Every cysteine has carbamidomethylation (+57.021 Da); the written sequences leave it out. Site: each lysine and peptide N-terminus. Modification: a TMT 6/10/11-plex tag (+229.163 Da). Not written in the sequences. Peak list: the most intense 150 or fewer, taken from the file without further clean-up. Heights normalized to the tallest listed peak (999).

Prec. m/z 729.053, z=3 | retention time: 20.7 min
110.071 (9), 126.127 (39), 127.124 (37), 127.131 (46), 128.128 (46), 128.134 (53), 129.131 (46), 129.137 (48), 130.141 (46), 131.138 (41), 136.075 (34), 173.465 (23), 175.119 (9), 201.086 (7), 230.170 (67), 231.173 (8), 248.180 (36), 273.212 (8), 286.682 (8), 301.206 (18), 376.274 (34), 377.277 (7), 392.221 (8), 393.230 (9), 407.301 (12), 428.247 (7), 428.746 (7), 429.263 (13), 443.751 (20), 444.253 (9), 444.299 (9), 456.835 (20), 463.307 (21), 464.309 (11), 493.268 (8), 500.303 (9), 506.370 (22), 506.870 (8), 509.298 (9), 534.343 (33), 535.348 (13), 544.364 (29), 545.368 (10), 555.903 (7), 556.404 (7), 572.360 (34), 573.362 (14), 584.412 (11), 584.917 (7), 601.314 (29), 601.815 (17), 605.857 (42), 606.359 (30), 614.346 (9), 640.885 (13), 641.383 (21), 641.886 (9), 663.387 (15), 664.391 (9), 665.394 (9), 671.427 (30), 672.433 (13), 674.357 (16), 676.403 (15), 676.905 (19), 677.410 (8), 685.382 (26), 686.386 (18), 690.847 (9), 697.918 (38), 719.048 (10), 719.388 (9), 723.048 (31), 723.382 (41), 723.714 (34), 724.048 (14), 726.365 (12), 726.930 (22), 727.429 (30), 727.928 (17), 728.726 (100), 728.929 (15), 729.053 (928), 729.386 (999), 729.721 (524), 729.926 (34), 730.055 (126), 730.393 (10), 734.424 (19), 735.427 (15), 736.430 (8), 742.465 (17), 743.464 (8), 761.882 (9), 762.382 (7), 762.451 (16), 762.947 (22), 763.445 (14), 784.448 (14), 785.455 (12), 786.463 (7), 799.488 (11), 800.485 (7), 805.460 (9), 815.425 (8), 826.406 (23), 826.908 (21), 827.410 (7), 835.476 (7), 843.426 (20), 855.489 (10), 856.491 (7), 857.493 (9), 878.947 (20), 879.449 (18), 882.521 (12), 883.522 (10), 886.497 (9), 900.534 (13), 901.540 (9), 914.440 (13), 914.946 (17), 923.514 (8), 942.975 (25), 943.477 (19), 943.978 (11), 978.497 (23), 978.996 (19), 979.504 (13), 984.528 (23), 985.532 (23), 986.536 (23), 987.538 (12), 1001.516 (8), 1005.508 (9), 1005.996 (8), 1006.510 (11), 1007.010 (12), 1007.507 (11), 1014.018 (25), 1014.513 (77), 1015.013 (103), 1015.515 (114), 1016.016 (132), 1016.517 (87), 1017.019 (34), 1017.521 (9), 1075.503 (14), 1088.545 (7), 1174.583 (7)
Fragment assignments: no ion series assigned
Top hit: unassigned

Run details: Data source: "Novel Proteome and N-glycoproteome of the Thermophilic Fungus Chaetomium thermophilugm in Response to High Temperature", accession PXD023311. The sample was obtained from Thermochaetoides thermophila. Sample details: strain: CGMCC 3.17990; material: mycelium; medium: CCM medium; time: 3 days growth; temperature: 30, 50 and 55 °C mixed in one TMT set; fraction: 14. Peptides were produced with trypsin as the protease. Precursors were fragmented using HCD; instrument: Q Exactive Plus.